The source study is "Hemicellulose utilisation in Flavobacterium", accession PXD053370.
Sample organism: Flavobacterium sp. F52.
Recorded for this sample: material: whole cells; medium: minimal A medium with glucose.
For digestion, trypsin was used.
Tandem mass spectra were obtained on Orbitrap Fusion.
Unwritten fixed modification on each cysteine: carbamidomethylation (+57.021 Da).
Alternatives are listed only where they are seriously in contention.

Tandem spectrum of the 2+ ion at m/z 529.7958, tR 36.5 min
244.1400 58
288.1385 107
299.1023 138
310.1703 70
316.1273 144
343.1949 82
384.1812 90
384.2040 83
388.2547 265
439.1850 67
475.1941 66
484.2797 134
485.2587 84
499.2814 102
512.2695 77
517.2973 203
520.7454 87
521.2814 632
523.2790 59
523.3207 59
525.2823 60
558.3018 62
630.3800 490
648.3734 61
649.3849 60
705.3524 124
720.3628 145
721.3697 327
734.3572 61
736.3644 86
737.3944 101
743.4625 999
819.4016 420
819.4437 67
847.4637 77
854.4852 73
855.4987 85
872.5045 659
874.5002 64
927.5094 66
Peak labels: 388.2547 y4+; 517.2973 y5+; 630.3800 y6+; 743.4625 y7+; 872.5045 y8+; 316.1273 b2+; 499.2814 y5-H2O+; 521.2814 p-NH3++; 485.2587 internal EIIE
Sequences that fit:
* WEIIEAGLK | 99%
Mods: none | Monoisotopic mass: 1057.5808 Da | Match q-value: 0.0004 | Neutral mass: 1057.577 Da | Order not shown by the fragments: A6-K9